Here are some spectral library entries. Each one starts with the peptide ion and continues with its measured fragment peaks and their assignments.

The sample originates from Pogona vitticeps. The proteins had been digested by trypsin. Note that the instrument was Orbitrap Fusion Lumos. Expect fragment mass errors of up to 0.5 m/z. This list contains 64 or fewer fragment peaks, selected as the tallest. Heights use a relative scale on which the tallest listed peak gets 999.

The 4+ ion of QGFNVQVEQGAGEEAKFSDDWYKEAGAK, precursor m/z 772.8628
#1 1631.81 = 161
#2 1518.72 = 322
#3 1431.70 = 159
#4 1416.68 = 122 y12
#5 1318.62 = 358
#6 1269.59 = 104 y11
#7 1208.26 = 109 y22++
#8 1190.50 = 878
#9 1158.73 = 159 b11 or y21++
#10 1149.72 = 68 y21-H2O++
#11 1094.21 = 114 y20++
#12 1085.17 = 158 y20-H2O++
#13 1075.53 = 411
#14 1066.30 = 999
#15 1057.57 = 151
#16 1056.75 = 100
#17 1037.75 = 214
#18 1030.62 = 75
#19 1029.73 = 284
#20 1001.71 = 103 y18++
#21 998.60 = 162
#22 992.65 = 68 y18-H2O++
#23 987.24 = 285
#24 980.61 = 96
#25 976.49 = 571
#26 965.88 = 166 y17++
#27 958.50 = 76
#28 952.55 = 68 y8
#29 936.70 = 65
#30 930.69 = 328
#31 921.34 = 99
#32 885.55 = 162 b8-NH3
#33 866.29 = 263
#34 847.45 = 361
#35 842.73 = 132
#36 829.33 = 63
#37 816.69 = 208
#38 808.29 = 75 y14++
#39 800.51 = 85
#40 798.51 = 123
#41 767.32 = 222
#42 766.67 = 160 y7
#43 764.15 = 72
#44 760.13 = 191
#45 755.52 = 125 b7-H2O
#46 751.83 = 84
#47 724.10 = 112
#48 718.42 = 306
#49 716.49 = 83
#50 685.44 = 127
#51 671.08 = 80
#52 659.91 = 148
#53 656.48 = 170 b6-H2O
#54 621.38 = 160
#55 603.50 = 75 y6
#56 586.40 = 95 y6-NH3
#57 546.39 = 442 b5
#58 529.32 = 138 b5-NH3
#59 500.35 = 66
#60 457.33 = 63 y5-H2O
#61 430.21 = 73 b4-NH3
#62 417.29 = 68
#63 401.29 = 66
#64 186.18 = 172 b2
Confidence: 99%

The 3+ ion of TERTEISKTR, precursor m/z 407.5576
#1 834.51 = 22 y7
#2 817.42 = 62 b7
#3 799.39 = 42 b7-H2O
#4 789.54 = 26
#5 733.39 = 23 y6
#6 730.42 = 197 b6
#7 715.37 = 28
#8 712.44 = 29 b6-H2O
#9 702.39 = 33
#10 617.31 = 999 b5
#11 604.44 = 143 y5
#12 599.30 = 105 b5-H2O
#13 589.27 = 146
#14 587.37 = 26
#15 573.30 = 85
#16 560.45 = 378 y9++
#17 551.49 = 104 y9-H2O++
#18 545.35 = 35
#19 542.51 = 46
#20 532.58 = 20
#21 529.37 = 20
#22 516.35 = 42
#23 501.39 = 44
#24 495.92 = 205 y8++
#25 491.33 = 922 y4
#26 488.32 = 114 b4
#27 487.41 = 81
#28 478.26 = 26
#29 474.29 = 55
#30 473.35 = 128 b8++ or y4-H2O
#31 470.27 = 31 b4-H2O
#32 460.34 = 22
#33 417.83 = 20
#34 404.32 = 297 y3
#35 401.73 = 268 prec-H2O+++
#36 398.84 = 22
#37 397.87 = 38
#38 395.83 = 80
#39 393.12 = 116
#40 389.68 = 47
#41 387.19 = 141 b3
#42 381.08 = 35
#43 373.98 = 40
#44 369.20 = 25 b3-H2O
#45 359.16 = 37
#46 351.87 = 105
#47 342.65 = 39
#48 331.01 = 23
#49 309.27 = 147 b5++
#50 303.45 = 26
#51 302.77 = 115 y5++
#52 300.21 = 42
#53 295.37 = 116
#54 286.26 = 42
#55 276.18 = 205 y2
#56 246.28 = 155 y4++
#57 244.51 = 26
#58 237.29 = 25
#59 231.07 = 40 b2
#60 216.14 = 45
#61 203.03 = 73
#62 194.24 = 26
#63 185.10 = 20
#64 175.22 = 64 y1
Confidence: 99%